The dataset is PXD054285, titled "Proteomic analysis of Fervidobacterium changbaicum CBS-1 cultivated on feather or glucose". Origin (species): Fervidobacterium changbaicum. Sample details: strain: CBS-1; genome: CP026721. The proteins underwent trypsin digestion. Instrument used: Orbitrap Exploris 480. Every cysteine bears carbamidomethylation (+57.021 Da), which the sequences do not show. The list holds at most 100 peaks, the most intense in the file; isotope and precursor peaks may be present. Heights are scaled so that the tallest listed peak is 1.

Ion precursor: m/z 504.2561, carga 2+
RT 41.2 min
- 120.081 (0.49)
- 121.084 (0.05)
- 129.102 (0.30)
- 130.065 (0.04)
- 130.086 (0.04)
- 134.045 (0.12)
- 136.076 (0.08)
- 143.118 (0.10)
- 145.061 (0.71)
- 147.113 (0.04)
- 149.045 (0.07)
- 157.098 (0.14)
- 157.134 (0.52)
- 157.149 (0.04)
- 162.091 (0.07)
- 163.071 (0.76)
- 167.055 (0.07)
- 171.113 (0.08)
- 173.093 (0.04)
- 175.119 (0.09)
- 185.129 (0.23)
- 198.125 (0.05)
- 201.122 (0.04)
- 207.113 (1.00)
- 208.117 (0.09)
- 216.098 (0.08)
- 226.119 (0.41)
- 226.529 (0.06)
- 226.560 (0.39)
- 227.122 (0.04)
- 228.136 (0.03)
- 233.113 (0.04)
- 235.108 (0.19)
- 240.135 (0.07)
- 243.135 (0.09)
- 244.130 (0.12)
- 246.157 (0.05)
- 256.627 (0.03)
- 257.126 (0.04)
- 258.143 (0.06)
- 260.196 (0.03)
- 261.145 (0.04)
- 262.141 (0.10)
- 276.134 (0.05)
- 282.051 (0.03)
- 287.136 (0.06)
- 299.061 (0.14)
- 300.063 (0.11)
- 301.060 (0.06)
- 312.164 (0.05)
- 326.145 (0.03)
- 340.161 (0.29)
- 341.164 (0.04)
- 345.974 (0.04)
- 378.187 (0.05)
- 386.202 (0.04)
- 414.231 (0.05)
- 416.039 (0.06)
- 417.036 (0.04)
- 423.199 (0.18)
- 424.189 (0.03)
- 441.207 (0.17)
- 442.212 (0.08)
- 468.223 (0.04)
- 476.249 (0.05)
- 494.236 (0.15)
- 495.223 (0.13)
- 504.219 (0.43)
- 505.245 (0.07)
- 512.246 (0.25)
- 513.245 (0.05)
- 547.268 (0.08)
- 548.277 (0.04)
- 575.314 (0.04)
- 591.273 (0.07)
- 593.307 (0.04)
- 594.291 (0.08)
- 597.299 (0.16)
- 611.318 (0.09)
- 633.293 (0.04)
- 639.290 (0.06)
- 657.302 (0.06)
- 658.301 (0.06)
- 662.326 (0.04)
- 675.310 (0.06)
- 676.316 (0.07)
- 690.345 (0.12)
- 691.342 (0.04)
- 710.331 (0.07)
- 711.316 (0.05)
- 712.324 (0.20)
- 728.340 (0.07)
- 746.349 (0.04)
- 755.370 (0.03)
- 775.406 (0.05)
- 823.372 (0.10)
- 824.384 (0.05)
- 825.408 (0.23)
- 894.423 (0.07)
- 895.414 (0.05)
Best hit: LAFEKGEVD
Confidence in the match: 65%
Precursor neutral mass: 1006.498 Da
Fragment annotation: 157.13 -> a2, 120.08 -> immonium F, 185.13 -> b2, 134.05 -> y1, 547.27 -> y5, 894.42 -> y8, 676.32 -> y6, 121.08 -> immonium F+i, 775.41 -> b7, 233.11 -> y2